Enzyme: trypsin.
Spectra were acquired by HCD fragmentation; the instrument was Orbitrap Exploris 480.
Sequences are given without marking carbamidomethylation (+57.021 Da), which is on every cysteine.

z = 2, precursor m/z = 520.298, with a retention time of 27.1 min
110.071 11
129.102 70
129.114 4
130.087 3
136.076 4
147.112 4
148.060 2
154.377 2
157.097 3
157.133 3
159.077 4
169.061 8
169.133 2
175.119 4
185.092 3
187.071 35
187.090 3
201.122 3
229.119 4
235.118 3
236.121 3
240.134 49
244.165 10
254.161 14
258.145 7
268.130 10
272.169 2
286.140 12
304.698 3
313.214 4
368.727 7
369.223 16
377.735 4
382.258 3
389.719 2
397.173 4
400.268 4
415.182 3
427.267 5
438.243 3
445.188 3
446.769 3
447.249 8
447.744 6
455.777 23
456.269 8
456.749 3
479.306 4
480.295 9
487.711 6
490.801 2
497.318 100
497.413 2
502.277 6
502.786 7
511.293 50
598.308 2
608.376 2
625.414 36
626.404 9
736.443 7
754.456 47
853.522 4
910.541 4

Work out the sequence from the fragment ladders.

The neutral mass of the precursor (m/z 520.298, 2+) is 1038.581 Da.

Start at 19.018 (water plus a proton) and follow the y series from the C-terminus:
y1 147.112: +128.094 = K
y2 244.165: +97.053 = P
y3 400.268: +156.103 = R
y4 497.318: +97.050 = P
y5 625.414: +128.096 = K
y6 754.456: +129.042 = E
y7 853.522: +99.066 = V
y8 910.541: +57.019 = G
Delta mass, final y ion to intact peptide (MH+): 129.05 = E

Start at 1.007 (a proton) and follow the b series from the N-terminus:
b? 187.071: +186.064 = a gap that could be W, or A + D, or E + G
b? 286.140: +99.069 = V
b? 415.182: +129.042 = E

Calculated mass 1038.582 Da; matched peptide EGVEKPRPK.

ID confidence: confident, 99%
Annotated peaks: 147.112 y1, 244.165 y2, 400.268 y3, 497.318 y4, 625.414 y5, 313.214 y5(2+), 754.456 y6, 377.735 y6(2+), 853.522 y7, 427.267 y7(2+), 910.541 y8, 455.777 y8(2+), 187.071 b2, 286.140 b3, 415.182 b4, 447.249 b8(2+), 129.102 y1-H2O, 130.087 y1-NH3, 382.258 y3-H2O, 479.306 y4-H2O, 480.295 y4-NH3, 608.376 y5-NH3, 304.698 y5-NH3(2+), 736.443 y6-H2O, 368.727 y6-H2O(2+), 369.223 y6-NH3(2+), 446.769 y8-H2O(2+), 169.061 b2-H2O, 268.130 b3-H2O, 397.173 b4-H2O, 389.719 b7-H2O(2+), 438.243 b8-H2O(2+), 159.077 a2, 258.145 a3, 511.293 precursor-H2O(2+), 157.097 internal-GV, 201.122 internal-VE-CO, 229.119 internal-VE, 254.161 internal-PR, 129.114 imm R